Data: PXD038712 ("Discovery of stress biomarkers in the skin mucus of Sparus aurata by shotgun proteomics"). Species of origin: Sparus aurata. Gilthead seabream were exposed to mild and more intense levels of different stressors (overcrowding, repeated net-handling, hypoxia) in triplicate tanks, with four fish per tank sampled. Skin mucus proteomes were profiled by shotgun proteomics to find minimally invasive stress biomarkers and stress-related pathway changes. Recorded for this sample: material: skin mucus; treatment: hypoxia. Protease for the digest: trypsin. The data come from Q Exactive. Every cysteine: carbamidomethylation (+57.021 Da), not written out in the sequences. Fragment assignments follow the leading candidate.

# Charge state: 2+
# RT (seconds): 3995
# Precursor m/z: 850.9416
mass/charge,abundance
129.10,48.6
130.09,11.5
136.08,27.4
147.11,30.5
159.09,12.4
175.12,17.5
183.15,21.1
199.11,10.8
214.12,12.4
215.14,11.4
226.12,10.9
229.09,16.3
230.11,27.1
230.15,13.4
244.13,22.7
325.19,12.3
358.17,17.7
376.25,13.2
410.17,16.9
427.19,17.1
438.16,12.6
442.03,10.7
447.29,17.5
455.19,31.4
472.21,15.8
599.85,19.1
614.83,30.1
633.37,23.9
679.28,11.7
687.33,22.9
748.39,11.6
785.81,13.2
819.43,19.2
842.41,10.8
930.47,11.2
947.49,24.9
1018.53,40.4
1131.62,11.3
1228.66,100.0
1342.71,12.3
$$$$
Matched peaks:
* 147.11 = y1 +K
* 376.25 = y3 +TK
* 447.29 = y4 +A
* 633.37 = y5 +W
* 748.39 = y6 +D
* 819.43 = y7 +A
* 947.49 = y8 +Q
* 1018.53 = y9 +A
* 1131.62 = y10 +L
* 1228.66 = y11 +P
* 614.83 = y11(2+)
* 1342.71 = y12 +N
* 244.13 = b3 +SGV
* 358.17 = b4 +N
* 472.21 = b5 +N
* 129.10 = y1-H2O
* 130.09 = y1-NH3
* 930.47 = y8-NH3
* 226.12 = b3-H2O
* 455.19 = b5-NH3
* 214.12 = internal-VN
* 229.09 = internal-NN
* 230.15 = internal-TK
* 325.19 = internal-NPL
* 159.09 = imm. W
Match: SGVNNPLAQADWATKK with an M+1 precursor, secure
Formula: C74H118N22O24
Share of listed intensity explained: 70%
Bonds covered: 12 of 15
Source protein: Myosin-9 (MYH9, A0A671YFA5)
Protein positions: 13-28
Species: Sparus aurata
Measured neutral mass: 1699.869 Da (M+1 peak)
Residues whose order the peaks leave open: S1-V3, T14-K15